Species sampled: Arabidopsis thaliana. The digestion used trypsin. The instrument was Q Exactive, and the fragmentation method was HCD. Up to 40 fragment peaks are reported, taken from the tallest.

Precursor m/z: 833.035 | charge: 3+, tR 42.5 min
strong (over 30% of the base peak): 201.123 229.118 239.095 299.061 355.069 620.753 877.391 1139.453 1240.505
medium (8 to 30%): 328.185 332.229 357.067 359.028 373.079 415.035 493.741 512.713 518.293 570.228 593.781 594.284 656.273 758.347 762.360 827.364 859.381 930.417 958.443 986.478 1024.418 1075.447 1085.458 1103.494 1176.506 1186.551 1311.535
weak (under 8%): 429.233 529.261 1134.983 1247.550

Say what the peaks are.
229.118 b2, 1139.453 y10, 201.123 a2, 620.753 y11^2, 1240.505 y11, 877.391 y8, 512.713 y9^2, 570.228 y10^2, 332.229 y3, 1311.535 y12, 1024.418 y9, 1075.447 y10-64, 827.364 precursor-17^3, 762.360 y7, 328.185 b3, 656.273 y12^2, 594.284 b11^2 iso1, 986.478 b9, 493.741 b9^2, 859.381 y8-18, 593.781 b11^2, 1085.458 y20^2, 518.293 y5, 1176.506 y11-64, 1186.551 b11, 529.261 b10^2, 429.233 b4, 1134.983 y21^2

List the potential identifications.
1. VEVTKDEGQAEATN[Deamidated]M[Oxidation]DEDADGKK (confidence 99%)